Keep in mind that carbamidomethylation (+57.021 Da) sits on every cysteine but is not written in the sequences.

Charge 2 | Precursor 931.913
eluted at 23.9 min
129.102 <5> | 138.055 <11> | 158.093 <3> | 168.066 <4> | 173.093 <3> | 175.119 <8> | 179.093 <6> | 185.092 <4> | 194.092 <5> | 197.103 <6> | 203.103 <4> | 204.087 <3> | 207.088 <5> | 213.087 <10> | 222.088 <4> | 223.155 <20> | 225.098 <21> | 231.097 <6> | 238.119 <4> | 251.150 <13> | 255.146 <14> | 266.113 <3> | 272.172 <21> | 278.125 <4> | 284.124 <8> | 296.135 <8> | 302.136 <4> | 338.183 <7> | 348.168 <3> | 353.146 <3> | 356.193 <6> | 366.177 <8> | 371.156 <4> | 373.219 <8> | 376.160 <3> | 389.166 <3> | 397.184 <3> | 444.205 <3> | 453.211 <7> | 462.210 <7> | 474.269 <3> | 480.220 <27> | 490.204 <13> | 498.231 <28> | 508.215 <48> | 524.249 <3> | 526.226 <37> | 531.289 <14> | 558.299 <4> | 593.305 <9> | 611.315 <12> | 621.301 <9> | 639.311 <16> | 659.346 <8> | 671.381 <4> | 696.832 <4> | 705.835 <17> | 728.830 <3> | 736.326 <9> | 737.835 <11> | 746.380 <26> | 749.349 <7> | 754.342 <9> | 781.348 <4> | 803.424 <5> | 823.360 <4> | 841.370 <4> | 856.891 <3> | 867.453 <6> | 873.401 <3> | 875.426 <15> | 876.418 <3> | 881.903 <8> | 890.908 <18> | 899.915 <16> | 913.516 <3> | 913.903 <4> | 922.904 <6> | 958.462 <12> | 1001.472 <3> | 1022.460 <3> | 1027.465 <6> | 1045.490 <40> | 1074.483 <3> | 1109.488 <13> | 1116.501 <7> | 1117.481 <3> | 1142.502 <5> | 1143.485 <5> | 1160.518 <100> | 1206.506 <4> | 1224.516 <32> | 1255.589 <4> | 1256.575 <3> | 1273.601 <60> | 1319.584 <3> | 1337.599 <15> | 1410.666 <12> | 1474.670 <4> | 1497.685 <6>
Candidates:
  ETASHIDSM(ox)ESQGTTPR, 99%
Modified residues: oxidation on M9 | Theoretical neutral mass: 1861.8112 Da | Intensity explained: 72% | Bonds covered: 15 of 16 | From protein: Coenzyme F420:L-glutamate ligase-like domain-containing protein (TDE_0120, Q73RG8) | Taxon: Treponema denticola | Residues whose order the peaks leave open: E1-T2
Peak labels:
- 158.093: y1-NH3+
- 175.119: y1+
- 203.103: a2+
- 213.087: b2-H2O+
- 231.097: b2+
- 255.146: y2-NH3+
- 272.172: y2+
- 278.125: int. ASH-H2O
- 284.124: b3-H2O+
- 296.135: int. ASH
- 302.136: b3+
- 338.183: int. SHI
- 356.193: y3-NH3+
- 366.177: int. HID
- 371.156: b4-H2O+
- 373.219: y3+
- 389.166: b4+
- 397.184: int. TASH
- 453.211: int. SHID
- 474.269: y4+
- 498.231: a5+
- 508.215: b5-H2O+
- 526.226: b5+
- 531.289: y5+
- 611.315: a6+
- 621.301: b6-H2O+
- 639.311: b6+
- 659.346: y6+
- 705.835: y13-CH4SO++
- 728.830: y13-H2O++
- 736.326: b7-H2O+
- 737.835: y13++
- 746.380: y7+
- 749.349: y14-CH4SO++
- 754.342: b7+
- 781.348: y14++
- 823.360: b8-H2O+
- 841.370: b8+
- 875.426: y8+
- 899.915: p-CH4SO++
- 922.904: p-H2O++
- 958.462: y9-CH4SO+
- 1022.460: y9+
- 1045.490: y10-CH4SO+
- 1109.488: y10+
- 1160.518: y11-CH4SO+
- 1206.506: y11-H2O+
- 1224.516: y11+
- 1273.601: y12-CH4SO+
- 1319.584: y12-H2O+
- 1337.599: y12+
- 1410.666: y13-CH4SO+
- 1474.670: y13+
- 1497.685: y14-CH4SO+

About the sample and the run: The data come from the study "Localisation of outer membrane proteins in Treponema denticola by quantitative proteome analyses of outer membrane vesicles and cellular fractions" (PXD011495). Material from Treponema denticola ATCC 35405 was analysed. Recorded for this sample: strain: ATCC 35405. The protease used was trypsin. The measurements were made on Q Exactive.